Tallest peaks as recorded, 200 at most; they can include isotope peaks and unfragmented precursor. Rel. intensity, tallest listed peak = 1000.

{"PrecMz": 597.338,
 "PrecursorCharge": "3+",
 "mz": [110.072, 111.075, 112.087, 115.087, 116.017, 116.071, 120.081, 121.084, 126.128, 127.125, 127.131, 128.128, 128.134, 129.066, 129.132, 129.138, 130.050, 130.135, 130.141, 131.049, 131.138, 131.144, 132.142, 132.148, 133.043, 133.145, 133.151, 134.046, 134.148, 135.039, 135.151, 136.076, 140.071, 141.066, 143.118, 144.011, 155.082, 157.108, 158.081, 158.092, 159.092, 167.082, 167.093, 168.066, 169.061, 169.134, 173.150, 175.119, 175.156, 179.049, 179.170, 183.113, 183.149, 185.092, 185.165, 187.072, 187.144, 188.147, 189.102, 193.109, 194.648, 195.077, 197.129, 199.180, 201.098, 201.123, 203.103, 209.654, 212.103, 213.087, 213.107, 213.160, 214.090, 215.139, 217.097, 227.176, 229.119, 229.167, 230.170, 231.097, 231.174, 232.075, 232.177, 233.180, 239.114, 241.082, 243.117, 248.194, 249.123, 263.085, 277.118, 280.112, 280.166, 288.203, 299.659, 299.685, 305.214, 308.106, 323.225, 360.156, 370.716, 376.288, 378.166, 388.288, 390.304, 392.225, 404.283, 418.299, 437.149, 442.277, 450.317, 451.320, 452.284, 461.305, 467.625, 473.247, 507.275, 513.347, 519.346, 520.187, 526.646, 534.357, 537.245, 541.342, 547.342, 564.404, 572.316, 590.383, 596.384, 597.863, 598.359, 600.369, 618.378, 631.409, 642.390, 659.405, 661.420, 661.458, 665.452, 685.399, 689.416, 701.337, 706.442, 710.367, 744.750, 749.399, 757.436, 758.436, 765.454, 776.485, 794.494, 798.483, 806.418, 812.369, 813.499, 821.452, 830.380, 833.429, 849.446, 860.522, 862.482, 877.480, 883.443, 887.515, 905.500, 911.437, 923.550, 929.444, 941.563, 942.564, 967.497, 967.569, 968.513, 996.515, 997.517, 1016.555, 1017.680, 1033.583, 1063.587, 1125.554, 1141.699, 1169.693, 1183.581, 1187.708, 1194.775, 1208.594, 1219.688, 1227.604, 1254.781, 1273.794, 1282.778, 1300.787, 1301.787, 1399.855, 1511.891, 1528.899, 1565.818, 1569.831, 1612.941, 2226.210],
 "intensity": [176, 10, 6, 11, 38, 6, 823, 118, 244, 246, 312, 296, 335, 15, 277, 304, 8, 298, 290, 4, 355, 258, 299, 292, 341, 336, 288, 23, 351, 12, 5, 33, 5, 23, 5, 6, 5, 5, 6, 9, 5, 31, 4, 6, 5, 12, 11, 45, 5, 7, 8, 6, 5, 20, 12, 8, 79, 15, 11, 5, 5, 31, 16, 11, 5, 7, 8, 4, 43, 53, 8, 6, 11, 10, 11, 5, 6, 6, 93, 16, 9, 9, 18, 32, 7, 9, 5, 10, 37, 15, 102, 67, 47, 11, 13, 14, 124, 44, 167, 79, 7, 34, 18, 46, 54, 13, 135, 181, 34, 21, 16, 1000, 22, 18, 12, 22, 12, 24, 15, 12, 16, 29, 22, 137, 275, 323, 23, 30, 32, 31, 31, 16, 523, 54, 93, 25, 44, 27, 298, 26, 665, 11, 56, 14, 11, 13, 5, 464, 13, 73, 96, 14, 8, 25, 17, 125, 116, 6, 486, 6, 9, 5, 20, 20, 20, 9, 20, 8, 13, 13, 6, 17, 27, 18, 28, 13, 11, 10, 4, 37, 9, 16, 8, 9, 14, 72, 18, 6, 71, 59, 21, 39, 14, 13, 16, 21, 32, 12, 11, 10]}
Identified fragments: y1 +K[TMTpro] at 451.320; y2 +I at 564.404; y3 +T at 665.452; y4 +E at 794.494; y5 +F at 941.563; b1 +[TMTpro]-I at 418.299; b2 +E at 547.342; b3 +A at 618.378; b4 +A at 689.416; b5 +C[Carbamidomethyl] at 849.446; b6 +F at 996.515; b7 +E at 1125.554; y4-H2O at 776.485; y5-H2O at 923.550; b3-H2O at 600.369; b8-H2O at 1208.594; a1 at 390.304; a2 at 519.346; a3 at 590.383; a4 at 661.420; a5 at 821.452; a6 at 968.513; internal TI-CO at 187.144; internal TI-H2O at 197.129; internal ET-CO at 203.103; internal ET-H2O at 213.087; internal TI at 215.139; internal ET at 231.097; internal AC[Carbamidomethyl] at 232.075; internal FE-CO at 249.123; internal FE at 277.118; internal C[Carbamidomethyl]F-CO at 280.112; internal C[Carbamidomethyl]F at 308.106; internal FET-H2O at 360.156; internal FET at 378.166; internal C[Carbamidomethyl]FE at 437.149; imm(F) at 120.081; imm(C(cam)) at 133.043; whole tag at 305.214; reporter ion at 126.128; reporter ion at 127.125; reporter ion at 127.131; reporter ion at 128.128; reporter ion at 128.134; reporter ion at 129.132; reporter ion at 129.138; reporter ion at 130.135; reporter ion at 130.141; reporter ion at 131.138; reporter ion at 131.144; reporter ion at 132.142; reporter ion at 132.148; reporter ion at 133.145; reporter ion at 133.151; reporter ion at 134.148; reporter ion at 135.151; imm(F)+i at 121.084; imm(C(cam))+i at 134.046; internal TI-CO+i at 188.147; internal ET-H2O+i at 214.090; y5+i at 942.564
Plausible peptides:
1) [TMTpro]-IEAAC[Carbamidomethyl]FETIK[TMTpro] (high)
PTMs: a TMTpro tag on the N-terminus, carbamidomethylation on C5 and a TMTpro tag on K10
Cleavages seen: 9 of 9
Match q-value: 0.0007
Species: Python bivittatus
Precursor neutral mass: 1788.992 Da
Residues whose order the peaks leave open: none

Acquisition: Organism of origin: Python bivittatus. Experimental condition: material: heart ventricle tissue; mixed: pooled feeding timepoints (TMT multiplex). Protease: trypsin. Analysis was carried out on Q Exactive HF-X. Note that fragments of known charge are reported as if singly charged.